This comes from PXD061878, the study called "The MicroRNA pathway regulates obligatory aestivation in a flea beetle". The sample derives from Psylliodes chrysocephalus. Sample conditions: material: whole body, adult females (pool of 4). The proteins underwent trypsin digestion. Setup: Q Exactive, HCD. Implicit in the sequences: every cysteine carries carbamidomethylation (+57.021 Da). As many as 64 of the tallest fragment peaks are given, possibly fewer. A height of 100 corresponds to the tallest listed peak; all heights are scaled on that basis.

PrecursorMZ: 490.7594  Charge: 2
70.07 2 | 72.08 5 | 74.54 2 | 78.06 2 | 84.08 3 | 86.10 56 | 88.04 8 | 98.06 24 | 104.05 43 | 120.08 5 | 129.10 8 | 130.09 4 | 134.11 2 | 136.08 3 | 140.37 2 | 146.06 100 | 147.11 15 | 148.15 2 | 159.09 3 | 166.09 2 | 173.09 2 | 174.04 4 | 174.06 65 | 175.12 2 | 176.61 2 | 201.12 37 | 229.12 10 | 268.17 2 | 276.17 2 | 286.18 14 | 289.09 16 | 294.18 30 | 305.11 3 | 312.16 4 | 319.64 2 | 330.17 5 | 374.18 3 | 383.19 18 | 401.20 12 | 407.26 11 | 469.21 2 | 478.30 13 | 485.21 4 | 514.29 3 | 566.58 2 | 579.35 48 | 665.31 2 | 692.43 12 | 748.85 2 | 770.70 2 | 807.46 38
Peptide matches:
- [+42.0106]-MDITALFK	99%
Neutral mass: 979.504 Da
Order not shown by the fragments: none
Explained peaks: 84.08: imm. K-NH3, 86.10: imm. L/I, 88.04: imm. D, 104.05: imm. M, 120.08: imm. F, 129.10: y1-H2O, 130.09: y1-NH3, 146.06: a1, 147.11: y1, 173.09: TA internal, 174.06: b1, 201.12: DI-CO internal, 229.12: DI internal, 268.17: ITA-H2O internal, 276.17: y2-H2O, 286.18: ITA internal, 289.09: b2, 294.18: y2, 312.16: DIT-H2O internal, 330.17: DIT internal, 374.18: a3, 401.20: DITA internal, 407.26: y3, 478.30: y4, 485.21: b4-H2O, 579.35: y5, 692.43: y6, 807.46: y7